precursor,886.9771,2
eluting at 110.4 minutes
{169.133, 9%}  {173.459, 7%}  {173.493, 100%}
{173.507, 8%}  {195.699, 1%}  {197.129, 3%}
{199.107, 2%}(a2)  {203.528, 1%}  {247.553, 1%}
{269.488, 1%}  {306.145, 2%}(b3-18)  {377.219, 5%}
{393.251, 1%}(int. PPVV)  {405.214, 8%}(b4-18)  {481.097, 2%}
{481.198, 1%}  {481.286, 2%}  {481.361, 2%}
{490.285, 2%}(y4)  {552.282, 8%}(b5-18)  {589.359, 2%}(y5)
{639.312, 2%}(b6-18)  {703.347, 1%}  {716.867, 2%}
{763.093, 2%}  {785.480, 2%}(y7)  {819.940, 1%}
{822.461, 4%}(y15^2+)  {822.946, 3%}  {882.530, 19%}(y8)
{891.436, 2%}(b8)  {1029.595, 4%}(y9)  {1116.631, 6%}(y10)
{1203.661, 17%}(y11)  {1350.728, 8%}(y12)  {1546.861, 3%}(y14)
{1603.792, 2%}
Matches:
  EPPVFSSFPPVVETLK [high]
Molecular formula: C85H129N17O24; Calculated mass: 1771.9396 Da; Precursor mass error: +0.0 ppm; Share of listed intensity explained: 38%; Bonds covered: 10 of 15; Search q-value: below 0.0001

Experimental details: Organism of origin: Sus scrofa. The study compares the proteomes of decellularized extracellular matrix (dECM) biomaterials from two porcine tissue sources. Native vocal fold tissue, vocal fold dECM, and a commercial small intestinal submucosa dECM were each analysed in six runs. The sample: material: vocal fold; treatment: native (not decellularized). The proteins underwent trypsin digestion. Measured on Orbitrap Fusion.